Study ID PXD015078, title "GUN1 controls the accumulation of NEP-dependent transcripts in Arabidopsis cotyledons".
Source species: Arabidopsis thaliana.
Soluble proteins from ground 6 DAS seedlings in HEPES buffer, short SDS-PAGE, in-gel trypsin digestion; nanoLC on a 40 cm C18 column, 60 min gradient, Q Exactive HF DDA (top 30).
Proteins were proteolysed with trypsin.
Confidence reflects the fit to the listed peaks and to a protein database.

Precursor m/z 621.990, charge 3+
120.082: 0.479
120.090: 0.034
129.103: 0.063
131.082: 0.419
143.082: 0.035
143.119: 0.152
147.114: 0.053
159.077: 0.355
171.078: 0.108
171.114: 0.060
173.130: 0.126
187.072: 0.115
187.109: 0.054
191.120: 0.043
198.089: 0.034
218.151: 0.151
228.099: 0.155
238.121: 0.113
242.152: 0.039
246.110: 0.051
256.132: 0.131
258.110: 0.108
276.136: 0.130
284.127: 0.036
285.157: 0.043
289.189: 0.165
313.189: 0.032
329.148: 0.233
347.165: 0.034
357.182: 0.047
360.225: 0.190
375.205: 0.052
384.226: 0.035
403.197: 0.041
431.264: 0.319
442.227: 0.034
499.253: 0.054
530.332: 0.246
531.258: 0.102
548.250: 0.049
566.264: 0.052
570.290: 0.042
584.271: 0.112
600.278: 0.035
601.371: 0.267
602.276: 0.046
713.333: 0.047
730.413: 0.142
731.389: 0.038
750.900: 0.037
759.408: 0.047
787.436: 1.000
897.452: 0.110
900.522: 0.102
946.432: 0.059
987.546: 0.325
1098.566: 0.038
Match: SASTPSAFQSLGEAVAAAAK
Conf.: 99%
Modified residues: none
Chemical formula: C80H130N22O29
Explained intensity: 85%
Bond coverage: 15 of 19
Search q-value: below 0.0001
Order not fixed by the main ion series: S1-A2, P5-A7, F8-Q9
Fragment ions: y9 at 787.436 | imm(F) at 120.082 | a2 at 131.082 | b2 at 159.077 | y11 at 987.546 | y5 at 431.264 | y7 at 601.371 | y6 at 530.332 | b4-H2O at 329.148 | y4 at 360.225 | y3 at 289.189 | b3-H2O at 228.099 | LG-CO internal at 143.119 | y2 at 218.151 | y8 at 730.413 | PSA internal at 256.132 | FQ internal at 276.136 | GE internal at 187.072 | PSA-H2O internal at 238.121 | b7-H2O at 584.271 | GEA internal at 258.110 | PSAFQ internal at 531.258 | y10 at 900.522 | y1-H2O at 129.103 | LG internal at 171.114 | b10-H2O at 946.432 | y1 at 147.114 | b3 at 246.110 | y16^2 at 759.408 | ASTP internal at 357.182 | b7 at 602.276 | AAAA internal at 285.157 | PSAF internal at 403.197 | AVA internal at 242.152 | y16-NH3^2 at 750.900 | AA internal at 143.082 | AVAA internal at 313.189